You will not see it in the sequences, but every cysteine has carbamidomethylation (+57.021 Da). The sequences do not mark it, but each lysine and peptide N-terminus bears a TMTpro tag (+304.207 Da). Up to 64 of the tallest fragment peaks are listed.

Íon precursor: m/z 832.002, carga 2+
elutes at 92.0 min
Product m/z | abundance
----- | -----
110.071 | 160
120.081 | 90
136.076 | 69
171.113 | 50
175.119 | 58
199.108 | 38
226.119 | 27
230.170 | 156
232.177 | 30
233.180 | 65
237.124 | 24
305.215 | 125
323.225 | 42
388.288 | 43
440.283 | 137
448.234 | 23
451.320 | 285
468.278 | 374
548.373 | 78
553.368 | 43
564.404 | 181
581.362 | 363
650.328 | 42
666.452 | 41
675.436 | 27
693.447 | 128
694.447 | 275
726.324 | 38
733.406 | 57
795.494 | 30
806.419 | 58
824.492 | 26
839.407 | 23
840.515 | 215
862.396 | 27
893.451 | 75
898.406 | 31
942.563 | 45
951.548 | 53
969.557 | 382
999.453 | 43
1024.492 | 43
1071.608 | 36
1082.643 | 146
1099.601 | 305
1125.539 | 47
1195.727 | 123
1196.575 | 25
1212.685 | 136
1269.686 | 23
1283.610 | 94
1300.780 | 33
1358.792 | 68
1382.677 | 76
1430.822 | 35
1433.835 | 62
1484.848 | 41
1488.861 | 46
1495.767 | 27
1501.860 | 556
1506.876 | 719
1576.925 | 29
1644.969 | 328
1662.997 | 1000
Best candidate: YLIEFELK
Reliability: 99%
Other contenders: none close
Chemical formula: C68[13C]14H129N11[15N]4O20
Theoretical neutral mass: 1661.9889 Da
Intensity explained: 56%
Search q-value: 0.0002
Protein: GTPase activating protein and VPS9 domains 1 (Gapvd1, A0A8I5Y674)
Ions assigned: 1662.997 precursor; 969.557 y5; 468.278 b1; 581.362 b2; 1099.601 b6; 451.320 y1; 694.447 b3; 840.515 y4; 564.404 y2; 1082.643 y6; 440.283 a1; 1212.685 b7; 693.447 y3; 305.215 whole tag; 1195.727 y7; 120.081 immonium F; 136.076 immonium Y; 951.548 y5-H2O; 553.368 a2; 666.452 a3; 1071.608 a6; 675.436 y3-H2O

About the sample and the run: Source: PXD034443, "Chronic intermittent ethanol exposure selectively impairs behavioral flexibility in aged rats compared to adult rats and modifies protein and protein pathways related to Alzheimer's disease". Sample: Rattus norvegicus. Experimental condition: material: hippocampus; time: young adult (8 weeks old at start); tmt mix: ethanol gavage and water gavage rats; fraction: 10. Peptides were produced with trypsin as the protease. MS used: Q Exactive HF.